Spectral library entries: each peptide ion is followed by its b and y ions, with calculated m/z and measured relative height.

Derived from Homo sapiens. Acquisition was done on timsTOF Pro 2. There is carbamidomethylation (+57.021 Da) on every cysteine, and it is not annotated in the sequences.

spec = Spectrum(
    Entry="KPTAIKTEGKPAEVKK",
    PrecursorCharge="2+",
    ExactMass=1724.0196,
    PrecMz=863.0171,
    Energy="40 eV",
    mz=[398.240,511.324,574.356,639.419,671.409,856.525,869.509,985.568,1054.625,1214.710,1351.758,1450.826],
    intensity=[337,242,137,999,715,337,326,105,252,536,704,116],
    annotation=["b4","b5","y5","b6","y6","y8","b8","y9","b10","y11","b13","b14"]
)

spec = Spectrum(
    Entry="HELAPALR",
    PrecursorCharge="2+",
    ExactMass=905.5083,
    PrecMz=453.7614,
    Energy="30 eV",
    mz=[267.109,288.203,380.193,451.230,456.293,527.330,640.414,769.457],
    intensity=[500,162,617,543,558,617,999,720],
    annotation=["b2","y2","b3","b4","y4","y5","y6","y7"]
)

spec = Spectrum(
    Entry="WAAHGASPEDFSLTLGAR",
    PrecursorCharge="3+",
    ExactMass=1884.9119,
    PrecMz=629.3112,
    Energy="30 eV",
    mz=[303.178,389.685,416.262,466.220,511.720,517.309,523.241,585.254,594.278,603.312,628.770,630.393,681.310,685.312,710.857,717.425,778.363,864.494,907.406,1022.433,1256.533],
    intensity=[285,455,196,490,294,999,89,285,455,232,116,303,232,535,410,919,312,321,437,518,178],
    annotation=["y3","b8++","y4","b4","b10++","y5","b5","b11++","b6","y11++","b12++","y6","b7","b13++","y14++","y7","b8","y8","b9","b10","b12"]
)

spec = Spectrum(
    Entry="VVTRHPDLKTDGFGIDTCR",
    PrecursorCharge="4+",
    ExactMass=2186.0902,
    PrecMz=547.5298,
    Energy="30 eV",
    mz=[403.219,436.197,551.224,593.352,721.330,762.402,805.432,866.410,868.398,925.420],
    intensity=[618,775,618,999,404,123,494,135,550,146],
    annotation=["b7++","y3","y4","b5","y6","b14++","b7","y15++","y7","y8"]
)

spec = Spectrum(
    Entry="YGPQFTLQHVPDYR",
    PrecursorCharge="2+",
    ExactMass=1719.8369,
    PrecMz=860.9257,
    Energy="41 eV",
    mz=[338.182,453.209,550.262,593.272,649.330,694.320,786.389,914.448,1027.532,1072.521,1128.580,1171.589,1275.648,1383.669,1403.707],
    intensity=[507,418,999,148,349,58,122,365,307,285,122,254,291,111,116],
    annotation=["y2","y3","y4","b5","y5","b6","y6","y7","y8","b9","y9","b10","y10","b12","y11"]
)

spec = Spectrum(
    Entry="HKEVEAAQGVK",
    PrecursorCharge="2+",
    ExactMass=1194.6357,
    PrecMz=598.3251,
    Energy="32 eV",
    mz=[246.181,266.161,303.203,395.204,431.261,494.272,502.298,573.336,623.315,694.352,702.378,765.389,801.446,893.448,930.489,950.469,1049.537,1058.584],
    intensity=[227,566,515,391,247,350,103,669,103,113,165,515,381,227,999,216,206,484],
    annotation=["y2","b2","y3","b3","y4","b4","y5","y6","b5","b6","y7","b7","y8","b8","y9","b9","b10","y10"]
)

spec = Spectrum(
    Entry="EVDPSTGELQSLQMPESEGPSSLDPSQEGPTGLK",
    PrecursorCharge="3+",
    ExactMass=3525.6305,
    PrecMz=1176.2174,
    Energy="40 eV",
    mz=[317.218,344.145,415.224,507.267,515.319,528.230,564.780,572.340,629.278,664.838,686.299,701.383,756.881,785.391,815.342,893.429,916.473,928.426,1006.476,1013.526,1056.484,1071.997,1128.553,1136.026,1143.516,1192.568,1236.084,1241.637,1256.600,1300.113,1328.669,1356.655,1384.659,1415.701,1449.687,1512.754,1515.700,1569.776,1592.254],
    intensity=[328,67,161,999,89,122,139,128,355,122,150,261,244,594,117,61,150,133,577,339,128,155,61,344,300,61,250,128,316,216,200,400,328,55,61,55,139,61,144],
    annotation=["y3","b3","y8++","y10++","y5","b5","y11++","y6","b6","y13++","b7","y7","y15++","y16++","b8","y18++","y9","b9","y20++","y10","b10","y21++","y11","y22++","b11","y23++","y24++","y12","b12","y25++","y13","y26++","b13","y14","y28++","y15","b14","y16","y31++"]
)

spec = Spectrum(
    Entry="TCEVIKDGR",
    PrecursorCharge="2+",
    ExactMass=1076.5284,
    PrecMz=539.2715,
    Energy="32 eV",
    mz=[347.167,475.262,588.346,687.415,816.457,903.424,976.488],
    intensity=[777,999,458,458,361,958,472],
    annotation=["y3","y4","y5","y6","y7","b8","y8"]
)

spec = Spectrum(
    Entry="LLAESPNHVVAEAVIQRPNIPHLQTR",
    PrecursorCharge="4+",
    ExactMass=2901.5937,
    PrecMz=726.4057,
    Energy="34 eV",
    mz=[227.175,376.214,517.309,611.340,654.368,736.926,751.421,786.460,821.979,922.018,961.510,971.553,1075.601,1125.124,1146.638,1331.695],
    intensity=[270,833,281,260,104,385,219,114,260,999,104,437,260,312,437,104],
    annotation=["b2","y6++","y4","b6","y5","y12++","y6","y13++","y14++","y16++","b9","y17++","y9","b21++","y20++","b13"]
)

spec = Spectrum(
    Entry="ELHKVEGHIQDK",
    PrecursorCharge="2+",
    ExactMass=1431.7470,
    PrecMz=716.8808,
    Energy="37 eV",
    mz=[380.193,390.198,503.282,607.356,697.363,826.405,925.474,930.479,1043.563,1053.569],
    intensity=[158,302,723,131,171,868,657,131,145,999],
    annotation=["b3","y3","y4","b5","y6","y7","y8","b8","b9","y9"]
)

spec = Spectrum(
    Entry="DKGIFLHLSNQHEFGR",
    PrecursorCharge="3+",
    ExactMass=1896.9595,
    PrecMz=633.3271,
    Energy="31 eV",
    mz=[244.129,301.151,323.159,379.209,406.227,414.235,487.726,508.251,544.268,563.306,612.797,627.336,645.310,669.339,674.387,695.865,742.873,760.386,773.369,799.415,811.446,827.926,887.412,974.444,1011.562,1087.528,1125.605,1224.587,1337.671],
    intensity=[278,250,307,307,285,171,307,999,421,178,250,435,835,243,207,271,621,549,357,185,193,542,150,150,321,428,78,171,185],
    annotation=["b2","b3","y5++","y3","b7++","b4","y8++","y4","y9++","b10++","y10++","b11++","y5","y11++","b6","b12++","y12++","b13++","y6","y13++","b7","y14++","y7","y8","b9","y9","b10","y10","y11"]
)

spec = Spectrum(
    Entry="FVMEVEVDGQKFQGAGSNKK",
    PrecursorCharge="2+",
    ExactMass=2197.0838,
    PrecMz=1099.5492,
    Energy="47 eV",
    mz=[275.208,476.283,507.227,533.304,604.341,606.296,661.363,735.338,789.421,949.434,1064.585,1249.665,1537.736,1691.871],
    intensity=[442,770,197,164,720,360,442,164,164,475,344,622,557,999],
    annotation=["y2","y4","b4","y5","y6","b5","y7","b6","y8","b8","y10","y12","b13","y16"]
)